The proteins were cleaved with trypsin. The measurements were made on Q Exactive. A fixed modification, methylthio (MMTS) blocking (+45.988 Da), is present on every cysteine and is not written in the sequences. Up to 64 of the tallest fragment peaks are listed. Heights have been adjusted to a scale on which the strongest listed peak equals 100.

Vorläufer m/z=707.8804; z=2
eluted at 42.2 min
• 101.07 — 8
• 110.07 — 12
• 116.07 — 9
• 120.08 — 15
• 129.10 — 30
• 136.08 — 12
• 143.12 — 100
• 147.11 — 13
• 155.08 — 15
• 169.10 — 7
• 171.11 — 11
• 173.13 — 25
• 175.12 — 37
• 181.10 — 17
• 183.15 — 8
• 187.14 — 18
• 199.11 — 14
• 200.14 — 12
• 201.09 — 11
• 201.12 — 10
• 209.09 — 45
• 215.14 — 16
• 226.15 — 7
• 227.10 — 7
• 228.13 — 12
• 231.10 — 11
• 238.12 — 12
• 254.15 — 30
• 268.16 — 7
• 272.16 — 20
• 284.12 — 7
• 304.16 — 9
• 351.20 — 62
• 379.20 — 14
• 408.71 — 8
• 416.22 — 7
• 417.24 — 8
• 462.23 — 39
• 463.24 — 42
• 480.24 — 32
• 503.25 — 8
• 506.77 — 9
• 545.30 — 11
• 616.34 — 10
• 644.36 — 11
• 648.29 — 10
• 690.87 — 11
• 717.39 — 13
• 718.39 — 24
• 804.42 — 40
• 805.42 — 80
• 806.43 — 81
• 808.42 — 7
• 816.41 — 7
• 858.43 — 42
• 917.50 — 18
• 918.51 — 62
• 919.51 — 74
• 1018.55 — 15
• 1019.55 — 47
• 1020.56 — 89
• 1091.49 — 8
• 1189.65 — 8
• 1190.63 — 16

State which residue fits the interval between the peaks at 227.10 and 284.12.
A residue mass of 57.02, that of glycine (G), matches the observed gap of 57.02.

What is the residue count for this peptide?
Length: 13 residues.

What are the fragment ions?
- y1 +R, 175.12
- y2 +E, 304.16
- y3 +L, 417.24
- y4 +Q, 545.30
- y5 +A, 616.34
- y6 +T, 717.39
- y7 +S, 804.42
- y8 +L, 917.50
- y9 +T, 1018.55
- b2 +EP, 227.10
- b3 +G, 284.12
- b2-H2O, 209.09
- b4-H2O, 379.20
- b5-H2O, 480.24
- a2, 199.11
- immonium Q, 101.07

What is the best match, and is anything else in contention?
EPGLTLSTAQLER - 99%

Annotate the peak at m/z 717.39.
m/z 717.39 is due to y6, that is, the last 6 residues (TAQLER), charge 1+.

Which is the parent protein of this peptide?
Troponin T isoform X4 (LOC103514096, A0A3Q0J8A6), residues 150 to 162 (other genes whose proteins hold it: 2).

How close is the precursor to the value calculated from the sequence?
Theory gives m/z 707.8805; the error is then -0.1 ppm.

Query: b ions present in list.
b2 and b3.